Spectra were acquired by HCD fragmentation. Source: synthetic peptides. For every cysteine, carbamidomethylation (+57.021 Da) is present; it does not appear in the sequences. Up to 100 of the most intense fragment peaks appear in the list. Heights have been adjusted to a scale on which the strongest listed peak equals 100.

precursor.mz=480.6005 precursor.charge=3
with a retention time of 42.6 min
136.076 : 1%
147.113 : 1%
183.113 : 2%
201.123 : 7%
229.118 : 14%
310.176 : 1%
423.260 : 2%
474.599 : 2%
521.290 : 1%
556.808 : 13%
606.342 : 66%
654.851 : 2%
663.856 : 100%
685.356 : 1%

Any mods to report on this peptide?
No, nothing to report.

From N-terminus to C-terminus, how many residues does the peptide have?
Residue count: 12.

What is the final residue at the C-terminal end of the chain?
Lysine, i.e. K.

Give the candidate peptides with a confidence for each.
1) IDVARVTFDLYK - 99%

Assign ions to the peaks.
136.076 immonium Y, 147.113 y1, 201.123 a2, 229.118 b2, 310.176 y2, 423.260 y3, 474.599 precursor-H2O+++, 521.290 y8++, 556.808 y9++, 606.342 y10++, 654.851 y11-H2O++, 663.856 y11++, 685.356 y5

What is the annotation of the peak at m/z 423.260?
m/z 423.260, ion y3, the last 3 residues (LYK), charge 1+.

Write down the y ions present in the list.
y1, y2, y3, y5, y8, y9, y10 and y11.